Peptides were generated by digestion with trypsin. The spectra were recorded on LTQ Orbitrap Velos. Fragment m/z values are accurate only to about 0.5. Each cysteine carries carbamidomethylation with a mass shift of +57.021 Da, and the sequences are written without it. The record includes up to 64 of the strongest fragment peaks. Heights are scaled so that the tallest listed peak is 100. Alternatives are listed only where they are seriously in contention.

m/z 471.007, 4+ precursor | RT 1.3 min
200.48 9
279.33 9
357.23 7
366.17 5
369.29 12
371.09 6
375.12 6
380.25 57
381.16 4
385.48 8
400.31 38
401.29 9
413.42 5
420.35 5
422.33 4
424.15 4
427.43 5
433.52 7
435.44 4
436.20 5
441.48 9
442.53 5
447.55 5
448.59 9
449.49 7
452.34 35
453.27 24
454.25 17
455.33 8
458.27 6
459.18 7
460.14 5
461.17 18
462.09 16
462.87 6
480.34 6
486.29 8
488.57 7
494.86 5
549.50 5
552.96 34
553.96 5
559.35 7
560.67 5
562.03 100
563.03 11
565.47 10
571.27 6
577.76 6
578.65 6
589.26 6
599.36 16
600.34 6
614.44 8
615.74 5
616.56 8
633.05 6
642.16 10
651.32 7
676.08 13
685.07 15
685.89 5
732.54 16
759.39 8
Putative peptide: AVGEELCPQLGLTIPVGK
Conf.: high
Not ruled out: none
Chemical formula: C83H141N21O26S | Monoisotopic mass: 1880.0077 Da | Residues whose order the peaks leave open: A1-E4, P8-L12, P15-K18
Fragment annotation:
  400.31 y(4)
  614.44 y(6)
  562.03 y(11)^2
  642.16 y(12)^2
  357.23 b(4)
  486.29 b(5)
  599.36 b(6)
  759.39 b(7)
  380.25 b(7)^2
  685.07 b(13)^2
  552.96 y(11)-18^2
  676.08 b(13)-18^2
  732.54 b(14)-18^2
  401.29 y(4) 13C
  600.34 b(6) 13C